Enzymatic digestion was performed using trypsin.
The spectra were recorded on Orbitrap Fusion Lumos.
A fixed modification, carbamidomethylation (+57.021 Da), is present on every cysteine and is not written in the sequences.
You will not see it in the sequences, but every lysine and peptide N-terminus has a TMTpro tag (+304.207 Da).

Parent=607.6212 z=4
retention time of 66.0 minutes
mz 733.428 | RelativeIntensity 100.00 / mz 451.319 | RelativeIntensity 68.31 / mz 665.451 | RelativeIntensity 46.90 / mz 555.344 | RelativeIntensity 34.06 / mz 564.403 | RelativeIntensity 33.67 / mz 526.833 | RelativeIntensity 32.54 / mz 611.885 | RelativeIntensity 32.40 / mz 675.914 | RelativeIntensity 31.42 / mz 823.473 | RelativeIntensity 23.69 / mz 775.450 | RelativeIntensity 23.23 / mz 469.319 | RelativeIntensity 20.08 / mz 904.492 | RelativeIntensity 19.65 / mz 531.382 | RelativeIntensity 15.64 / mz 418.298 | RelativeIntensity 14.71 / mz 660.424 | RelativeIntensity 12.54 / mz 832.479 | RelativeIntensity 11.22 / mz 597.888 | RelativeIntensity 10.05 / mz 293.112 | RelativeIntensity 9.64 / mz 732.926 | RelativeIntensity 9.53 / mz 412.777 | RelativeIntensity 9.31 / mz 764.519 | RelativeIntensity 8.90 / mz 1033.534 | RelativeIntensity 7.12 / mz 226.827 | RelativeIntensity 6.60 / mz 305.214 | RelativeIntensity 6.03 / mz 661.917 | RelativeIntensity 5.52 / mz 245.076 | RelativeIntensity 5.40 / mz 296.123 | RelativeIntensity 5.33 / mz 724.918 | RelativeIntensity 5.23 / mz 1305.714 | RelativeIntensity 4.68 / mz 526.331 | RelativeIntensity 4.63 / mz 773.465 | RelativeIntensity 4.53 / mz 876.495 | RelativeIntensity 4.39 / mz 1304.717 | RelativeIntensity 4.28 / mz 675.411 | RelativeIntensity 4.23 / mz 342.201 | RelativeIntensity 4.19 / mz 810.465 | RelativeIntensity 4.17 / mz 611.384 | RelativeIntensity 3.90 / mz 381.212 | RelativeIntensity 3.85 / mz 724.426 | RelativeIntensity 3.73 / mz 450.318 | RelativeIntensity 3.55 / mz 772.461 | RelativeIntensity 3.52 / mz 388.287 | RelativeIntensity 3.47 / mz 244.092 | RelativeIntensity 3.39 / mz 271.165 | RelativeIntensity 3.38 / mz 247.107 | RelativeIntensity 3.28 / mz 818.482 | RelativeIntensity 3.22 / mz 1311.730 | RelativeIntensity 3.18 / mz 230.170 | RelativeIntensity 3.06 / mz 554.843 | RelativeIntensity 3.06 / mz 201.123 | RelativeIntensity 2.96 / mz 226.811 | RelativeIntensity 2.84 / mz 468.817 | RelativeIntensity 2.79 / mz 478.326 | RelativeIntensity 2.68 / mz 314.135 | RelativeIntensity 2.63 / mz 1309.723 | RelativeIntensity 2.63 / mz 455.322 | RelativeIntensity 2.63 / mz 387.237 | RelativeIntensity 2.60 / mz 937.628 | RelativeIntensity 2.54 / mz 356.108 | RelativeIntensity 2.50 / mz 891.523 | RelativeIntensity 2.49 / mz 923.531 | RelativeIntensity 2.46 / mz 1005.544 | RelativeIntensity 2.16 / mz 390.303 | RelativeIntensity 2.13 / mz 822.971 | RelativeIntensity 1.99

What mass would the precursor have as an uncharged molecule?
(m/z − 1.00728) × 4 = 2426.456 Da.

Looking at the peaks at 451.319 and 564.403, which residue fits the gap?
A residue mass of 113.084, that of leucine or isoleucine (L/I), matches the observed gap of 113.084.

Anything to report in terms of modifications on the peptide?
Reportable modification: yes; deamidation on N4.

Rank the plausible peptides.
SKIN(+0.98)GLQDPTVTLK (98%)

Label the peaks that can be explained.
451.319 (y1), 564.403 (y2), 665.451 (y3), 764.519 (y4), 412.777 (b2 2+), 937.628 (b3), 469.319 (b3 2+), 526.833 (b4 2+), 555.344 (b5 2+), 611.885 (b6 2+), 675.914 (b7 2+), 733.428 (b8 2+), 832.479 (b10 2+), 724.426 (b8-H2O 2+), 724.918 (b8-NH3 2+), 823.473 (b10-H2O 2+), 923.531 (b12-H2O 2+), 201.123 (internal TV), 244.092 (internal QD), 296.123 (internal DPT-H2O), 314.135 (internal DPT), 305.214 (cleaved tag)